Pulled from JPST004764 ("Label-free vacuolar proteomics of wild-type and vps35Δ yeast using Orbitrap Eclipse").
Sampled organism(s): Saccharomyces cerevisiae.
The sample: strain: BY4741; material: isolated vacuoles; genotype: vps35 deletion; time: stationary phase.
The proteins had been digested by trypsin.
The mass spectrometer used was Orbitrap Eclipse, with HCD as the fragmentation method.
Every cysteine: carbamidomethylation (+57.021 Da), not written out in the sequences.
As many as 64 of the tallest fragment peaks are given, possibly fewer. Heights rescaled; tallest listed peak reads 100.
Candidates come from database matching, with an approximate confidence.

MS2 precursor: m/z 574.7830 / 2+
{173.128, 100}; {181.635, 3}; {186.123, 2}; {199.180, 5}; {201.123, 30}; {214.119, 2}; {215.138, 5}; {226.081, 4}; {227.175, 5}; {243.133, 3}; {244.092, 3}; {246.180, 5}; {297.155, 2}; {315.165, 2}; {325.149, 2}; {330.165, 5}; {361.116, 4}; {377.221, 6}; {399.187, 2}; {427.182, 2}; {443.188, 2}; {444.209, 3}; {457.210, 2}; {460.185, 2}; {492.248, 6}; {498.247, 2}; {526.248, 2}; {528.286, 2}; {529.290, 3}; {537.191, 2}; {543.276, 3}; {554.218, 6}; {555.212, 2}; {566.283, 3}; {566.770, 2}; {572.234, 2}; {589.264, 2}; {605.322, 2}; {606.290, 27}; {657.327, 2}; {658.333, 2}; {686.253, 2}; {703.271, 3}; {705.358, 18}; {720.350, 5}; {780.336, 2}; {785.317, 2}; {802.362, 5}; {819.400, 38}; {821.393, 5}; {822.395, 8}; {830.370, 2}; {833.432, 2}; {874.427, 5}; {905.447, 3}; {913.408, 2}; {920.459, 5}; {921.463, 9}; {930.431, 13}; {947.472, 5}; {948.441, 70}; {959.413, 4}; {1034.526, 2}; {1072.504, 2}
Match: SLENVNDMVK (high)
Mods: none; Elemental formula: C47H81N13O18S; Calculated mass: 1147.5543 Da; Protein match: V-type proton ATPase subunit a, Golgi isoform (STV1, P37296); Location: 112-121
Annotated peaks:
a2: 173.128
y8: 948.441
y7: 819.400
b2: 201.123
y5: 606.290
y6: 705.358
y8-H2O: 930.431
y3: 377.221
y4: 492.248
int. LE-CO: 215.138
y2: 246.180
b3: 330.165
int. NDM: 361.116
int. EN-H2O: 226.081
b4: 444.209
int. EN: 244.092
int. LE: 243.133
b5: 543.276
int. VNDM: 460.185
y5-NH3: 589.264
b4-NH3: 427.182
int. NVND: 443.188
int. NV-CO: 186.123
b5-NH3: 526.248
int. NV: 214.119